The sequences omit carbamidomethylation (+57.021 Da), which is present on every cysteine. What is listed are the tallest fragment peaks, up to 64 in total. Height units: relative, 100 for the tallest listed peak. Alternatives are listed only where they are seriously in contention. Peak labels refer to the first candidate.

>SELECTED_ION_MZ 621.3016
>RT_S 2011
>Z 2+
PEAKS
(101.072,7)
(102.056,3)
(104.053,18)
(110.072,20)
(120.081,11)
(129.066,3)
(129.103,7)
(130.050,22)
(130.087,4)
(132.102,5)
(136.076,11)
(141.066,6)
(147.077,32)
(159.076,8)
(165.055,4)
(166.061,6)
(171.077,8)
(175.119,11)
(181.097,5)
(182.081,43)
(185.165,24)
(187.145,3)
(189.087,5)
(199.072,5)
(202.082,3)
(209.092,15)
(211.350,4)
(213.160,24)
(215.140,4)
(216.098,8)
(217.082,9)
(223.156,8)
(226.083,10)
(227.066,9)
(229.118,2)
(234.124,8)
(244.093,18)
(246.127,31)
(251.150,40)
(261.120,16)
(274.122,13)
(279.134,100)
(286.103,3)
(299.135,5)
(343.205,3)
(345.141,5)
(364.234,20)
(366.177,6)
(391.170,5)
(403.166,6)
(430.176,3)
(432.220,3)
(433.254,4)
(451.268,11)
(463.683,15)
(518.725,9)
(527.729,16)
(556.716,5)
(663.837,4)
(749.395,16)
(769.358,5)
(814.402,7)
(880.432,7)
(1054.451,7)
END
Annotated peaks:
mz,ion
147.077,y1
261.120,y2
251.150,b2
364.234,b3
451.268,b4
749.395,b7
880.432,b8
129.066,y1-H2O
130.050,y1-NH3
244.093,y2-NH3
345.141,y3-NH3
433.254,b4-H2O
223.156,a2
299.135,int. PSN
430.176,int. PSNM
101.072,imm(Q)
104.053,imm(M)
110.072,imm(H)
Assignment: LHISPSNMTNQ 0.99
Elemental formula: C51H84N16O18S
Calculated monoisotopic mass: 1240.5870 Da
Explained intensity: 34%
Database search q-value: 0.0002
Measured neutral mass: 1240.589 Da
Termini: one end was not made by the enzyme

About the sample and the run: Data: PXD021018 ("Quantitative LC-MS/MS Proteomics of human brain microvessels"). This one is from Homo sapiens. Digestion protease: trypsin. The peptide ions were fragmented by HCD; the mass spectrometer was Q Exactive HF.